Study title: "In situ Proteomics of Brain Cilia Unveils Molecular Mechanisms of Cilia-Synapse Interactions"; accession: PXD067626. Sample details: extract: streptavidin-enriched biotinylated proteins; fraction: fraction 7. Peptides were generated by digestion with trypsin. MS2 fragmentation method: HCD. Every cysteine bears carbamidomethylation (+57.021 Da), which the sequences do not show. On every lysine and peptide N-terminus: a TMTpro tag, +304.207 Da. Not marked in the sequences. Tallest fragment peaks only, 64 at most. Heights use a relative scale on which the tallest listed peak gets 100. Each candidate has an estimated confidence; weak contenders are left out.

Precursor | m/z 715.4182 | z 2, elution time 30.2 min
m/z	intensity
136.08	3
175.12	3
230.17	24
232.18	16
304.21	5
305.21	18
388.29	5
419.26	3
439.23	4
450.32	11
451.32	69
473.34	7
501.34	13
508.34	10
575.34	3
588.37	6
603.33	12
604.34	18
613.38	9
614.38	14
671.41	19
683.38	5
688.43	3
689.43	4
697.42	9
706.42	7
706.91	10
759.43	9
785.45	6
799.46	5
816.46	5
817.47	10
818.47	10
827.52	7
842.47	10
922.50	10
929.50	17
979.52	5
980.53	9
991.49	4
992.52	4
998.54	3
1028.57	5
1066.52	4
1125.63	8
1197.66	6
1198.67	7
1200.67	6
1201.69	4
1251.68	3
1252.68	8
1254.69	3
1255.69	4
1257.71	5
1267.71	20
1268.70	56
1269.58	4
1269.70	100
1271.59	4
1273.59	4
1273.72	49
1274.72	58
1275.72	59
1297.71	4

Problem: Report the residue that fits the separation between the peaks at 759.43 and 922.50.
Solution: Gap: 163.07 | Match: tyrosine (Y) | Residue mass: 163.06

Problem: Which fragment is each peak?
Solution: y(1) +K at 451.32, y(2) +G at 508.34, y(3) +Y at 671.41, y(4) +N at 785.45, y(5) +G at 842.47, y(6) +S at 929.50, y(7) +V at 1028.57, b(2) +PV at 501.34, b(3) +S at 588.37, b(5) +GN at 759.43, b(6) +Y at 922.50, b(7) +G at 979.52, a(2) at 473.34, prec-H2O^2+ at 706.42, prec-NH3^2+ at 706.91, Imm-Y at 136.08, cleaved tag at 305.21

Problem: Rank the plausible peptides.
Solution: PVSGNYGK
Conf.: very strong

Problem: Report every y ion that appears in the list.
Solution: y1, y2, y3, y4, y5, y6 and y7.

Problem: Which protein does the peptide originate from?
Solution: Eukaryotic translation initiation factor 3 subunit C (Eif3c, Q8R1B4), residues 26 to 33.

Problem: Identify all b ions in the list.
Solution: b2, b3, b5, b6 and b7.

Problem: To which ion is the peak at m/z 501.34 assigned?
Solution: m/z 501.34 = b(2); the first 2 residues (PV), charge 1+.